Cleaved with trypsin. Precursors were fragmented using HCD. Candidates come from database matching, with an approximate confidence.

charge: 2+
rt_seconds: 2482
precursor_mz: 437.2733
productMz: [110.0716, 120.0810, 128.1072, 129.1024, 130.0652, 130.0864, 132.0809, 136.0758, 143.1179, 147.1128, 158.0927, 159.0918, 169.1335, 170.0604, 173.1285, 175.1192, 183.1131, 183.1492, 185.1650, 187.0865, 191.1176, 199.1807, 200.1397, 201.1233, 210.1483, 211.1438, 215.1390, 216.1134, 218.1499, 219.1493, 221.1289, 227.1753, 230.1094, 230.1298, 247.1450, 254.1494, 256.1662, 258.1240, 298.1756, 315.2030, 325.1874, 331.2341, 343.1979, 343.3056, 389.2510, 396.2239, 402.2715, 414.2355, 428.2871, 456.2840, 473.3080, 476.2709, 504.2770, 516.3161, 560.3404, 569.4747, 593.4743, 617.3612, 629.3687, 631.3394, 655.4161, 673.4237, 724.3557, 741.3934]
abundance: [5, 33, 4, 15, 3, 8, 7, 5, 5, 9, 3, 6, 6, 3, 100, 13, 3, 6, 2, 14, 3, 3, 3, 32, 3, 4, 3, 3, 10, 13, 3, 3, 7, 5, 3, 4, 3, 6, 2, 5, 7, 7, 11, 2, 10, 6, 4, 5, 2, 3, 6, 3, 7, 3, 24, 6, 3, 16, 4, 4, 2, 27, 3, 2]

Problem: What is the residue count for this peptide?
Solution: Its length is 9 residues.

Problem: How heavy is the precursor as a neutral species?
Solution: Mass (neutral) 872.532 Da, computed as (m/z − 1.00728) × 2.

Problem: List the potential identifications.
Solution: SLLSAALAK
Reliability: 99%
Other candidates: -

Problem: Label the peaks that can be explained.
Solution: y1-H2O 129.1024, y1-NH3 130.0864, y1 147.1128, a2 173.1285, b2-H2O 183.1131, internal LL-CO 199.1807, y2-H2O 200.1397, b2 201.1233, y2 218.1499, internal LL 227.1753, internal AAL 256.1662, y3 331.2341, internal LSAA 343.1979, y4 402.2715, y5-NH3 456.2840, y5 473.3080, y6 560.3404, y7-H2O 655.4161, y7 673.4237

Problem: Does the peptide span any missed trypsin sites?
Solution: The peptide contains none.

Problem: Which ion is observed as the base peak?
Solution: What appears at m/z 173.1285 is a2, namely the first 2 residues (SL), charge 1+, minus CO.

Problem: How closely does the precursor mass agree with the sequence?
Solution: Calc. m/z 437.2738, error -1.2 ppm.